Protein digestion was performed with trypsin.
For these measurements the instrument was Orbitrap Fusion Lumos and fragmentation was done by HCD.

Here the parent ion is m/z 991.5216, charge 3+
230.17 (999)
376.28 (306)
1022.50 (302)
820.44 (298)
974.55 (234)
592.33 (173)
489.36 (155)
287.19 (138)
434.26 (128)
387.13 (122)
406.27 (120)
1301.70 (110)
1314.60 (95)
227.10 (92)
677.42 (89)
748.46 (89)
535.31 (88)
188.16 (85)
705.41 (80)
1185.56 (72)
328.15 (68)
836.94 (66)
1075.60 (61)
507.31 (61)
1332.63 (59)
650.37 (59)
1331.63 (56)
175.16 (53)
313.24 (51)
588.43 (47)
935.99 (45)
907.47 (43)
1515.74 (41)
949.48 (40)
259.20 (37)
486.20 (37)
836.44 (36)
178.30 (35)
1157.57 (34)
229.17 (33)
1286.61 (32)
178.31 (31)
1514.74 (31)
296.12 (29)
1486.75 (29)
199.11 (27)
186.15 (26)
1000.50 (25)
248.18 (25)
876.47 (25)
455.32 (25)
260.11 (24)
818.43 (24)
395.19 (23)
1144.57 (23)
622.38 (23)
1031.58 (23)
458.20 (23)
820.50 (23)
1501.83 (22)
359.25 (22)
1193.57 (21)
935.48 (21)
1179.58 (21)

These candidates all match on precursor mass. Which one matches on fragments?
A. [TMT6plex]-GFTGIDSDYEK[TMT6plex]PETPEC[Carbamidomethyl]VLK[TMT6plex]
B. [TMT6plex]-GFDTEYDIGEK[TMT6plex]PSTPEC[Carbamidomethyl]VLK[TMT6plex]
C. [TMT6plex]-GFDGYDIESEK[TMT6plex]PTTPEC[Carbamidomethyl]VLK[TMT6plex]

(A)
Totals of matched b and y ions: 19 for A, 9 for B and 9 for C.

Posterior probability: 0.99
Fragment assignments: 199.11 is int TP, 227.10 is int PE, 230.17 is intact tag, 259.20 is a1, 260.11 is int C[Carbamidomethyl]V, 287.19 is b1, 328.15 is int PET, 359.25 is y1-17, 376.28 is y1, 387.13 is int PEC[Carbamidomethyl], 406.27 is a2, 434.26 is b2, 455.32 is int K[TMT6plex]P, 486.20 is int PEC[Carbamidomethyl]V, 489.36 is y2, 507.31 is a3, 535.31 is b3, 588.43 is y3, 592.33 is b4, 650.37 is int YEK[TMT6plex], 677.42 is a5, 705.41 is b5, 748.46 is y4, 820.44 is b6, 836.44 is b11^2, 836.94 is b11^2 M+1, 907.47 is b7, 949.48 is b13^2, 974.55 is y6, 1022.50 is b8, 1075.60 is y7, 1157.57 is a9, 1185.56 is b9, 1286.61 is a10, 1301.70 is y9, 1314.60 is b10